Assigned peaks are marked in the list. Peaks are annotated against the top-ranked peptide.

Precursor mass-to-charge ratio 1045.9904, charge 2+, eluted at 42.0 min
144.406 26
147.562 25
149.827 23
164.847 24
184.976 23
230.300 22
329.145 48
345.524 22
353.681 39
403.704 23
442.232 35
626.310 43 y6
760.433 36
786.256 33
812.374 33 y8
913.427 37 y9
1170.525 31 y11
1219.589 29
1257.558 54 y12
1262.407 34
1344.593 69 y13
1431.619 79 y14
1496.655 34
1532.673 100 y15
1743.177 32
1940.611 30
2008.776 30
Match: VSTSALTSSSEQTGETGGTYK
Match probability: 90%
Other contenders: none in contention
Molecular formula: C85H139N23O38
Calculated mass: 2089.9651 Da
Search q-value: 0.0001
From protein: Receptor-interacting serine/threonine-protein kinase 3-like (LOC115586810, A0A671YB67)
Residues the ladder does not order: V1-L6, E11-Q12, G14-E15, T16-K21

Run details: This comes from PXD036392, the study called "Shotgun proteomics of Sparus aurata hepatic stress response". The sample was taken from Sparus aurata. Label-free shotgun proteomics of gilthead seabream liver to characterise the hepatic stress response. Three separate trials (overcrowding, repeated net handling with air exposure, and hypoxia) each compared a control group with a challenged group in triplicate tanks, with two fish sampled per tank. Proteolysis: trypsin. Acquisition instrument: Q Exactive.